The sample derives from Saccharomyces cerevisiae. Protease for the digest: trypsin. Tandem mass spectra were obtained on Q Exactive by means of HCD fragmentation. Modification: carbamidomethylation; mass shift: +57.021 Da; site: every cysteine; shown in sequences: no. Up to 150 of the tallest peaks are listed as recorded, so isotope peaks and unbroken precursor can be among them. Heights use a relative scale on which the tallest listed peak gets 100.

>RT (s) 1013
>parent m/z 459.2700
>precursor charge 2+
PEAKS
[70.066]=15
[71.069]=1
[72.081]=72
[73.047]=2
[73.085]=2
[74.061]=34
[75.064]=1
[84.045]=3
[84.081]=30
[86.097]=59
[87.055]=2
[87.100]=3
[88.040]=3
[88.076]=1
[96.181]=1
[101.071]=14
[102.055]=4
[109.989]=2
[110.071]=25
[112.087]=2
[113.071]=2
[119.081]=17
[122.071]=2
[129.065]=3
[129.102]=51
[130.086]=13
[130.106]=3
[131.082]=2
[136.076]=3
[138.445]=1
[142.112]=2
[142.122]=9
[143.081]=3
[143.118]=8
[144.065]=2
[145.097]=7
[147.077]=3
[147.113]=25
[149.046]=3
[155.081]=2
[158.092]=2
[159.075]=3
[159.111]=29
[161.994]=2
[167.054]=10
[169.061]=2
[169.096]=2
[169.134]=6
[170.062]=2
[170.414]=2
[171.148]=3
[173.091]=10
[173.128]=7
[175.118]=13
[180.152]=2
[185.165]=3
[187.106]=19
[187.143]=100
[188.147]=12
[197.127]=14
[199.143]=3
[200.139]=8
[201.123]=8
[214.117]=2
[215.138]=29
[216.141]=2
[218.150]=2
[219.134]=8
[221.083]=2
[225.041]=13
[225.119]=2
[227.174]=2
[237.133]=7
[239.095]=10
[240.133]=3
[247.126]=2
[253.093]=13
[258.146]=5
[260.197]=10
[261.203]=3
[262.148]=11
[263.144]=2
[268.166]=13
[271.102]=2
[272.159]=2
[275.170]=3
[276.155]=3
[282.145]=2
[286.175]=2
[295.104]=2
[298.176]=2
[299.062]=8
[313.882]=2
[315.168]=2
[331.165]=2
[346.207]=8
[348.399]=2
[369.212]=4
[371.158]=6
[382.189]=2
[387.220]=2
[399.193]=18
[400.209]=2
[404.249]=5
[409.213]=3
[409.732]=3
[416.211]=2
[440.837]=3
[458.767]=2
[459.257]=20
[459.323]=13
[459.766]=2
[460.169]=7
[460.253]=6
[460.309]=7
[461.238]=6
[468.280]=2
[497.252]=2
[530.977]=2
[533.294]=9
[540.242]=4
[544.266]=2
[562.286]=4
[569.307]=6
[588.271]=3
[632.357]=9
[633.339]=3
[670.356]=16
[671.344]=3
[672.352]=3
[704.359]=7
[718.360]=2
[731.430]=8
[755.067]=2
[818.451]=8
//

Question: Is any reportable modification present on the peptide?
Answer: No, none.

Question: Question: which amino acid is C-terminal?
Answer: Lysine, K.

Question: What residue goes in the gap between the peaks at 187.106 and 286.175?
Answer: The peaks are 99.069 apart, matching valine (V) with residue mass 99.068.

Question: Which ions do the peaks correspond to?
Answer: 72.08 V immonium, 73.09 V immonium M+1, 84.05 E-H2O immonium, 84.08 K-NH3 immonium, 102.06 E immonium, 129.10 y1-H2O, 130.09 y1-NH3, 130.11 y1-H2O M+1, 147.11 y1, 159.11 a2, 169.10 b2-H2O, 187.11 b2, 258.15 y2-H2O, 268.17 b3-H2O, 276.16 y2, 286.18 b3, 387.22 y3-NH3, 404.25 y3, 409.73 y7^2+, 533.29 y4, 632.36 y5, 731.43 y6, 818.45 y7

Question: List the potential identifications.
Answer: VSVVEKEK
Match confidence: very strong, 99%
Could also be: -

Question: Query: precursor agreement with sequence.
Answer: Taking 459.2687 as the calculated m/z, the error equals +2.7 ppm.

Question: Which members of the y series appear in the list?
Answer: y1, y2, y3, y4, y5, y6 and y7.

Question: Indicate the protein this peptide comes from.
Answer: Ubiquitin carboxyl-terminal hydrolase 6 (UBP6, P43593), residues 469 to 476.

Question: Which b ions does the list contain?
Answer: b2 and b3.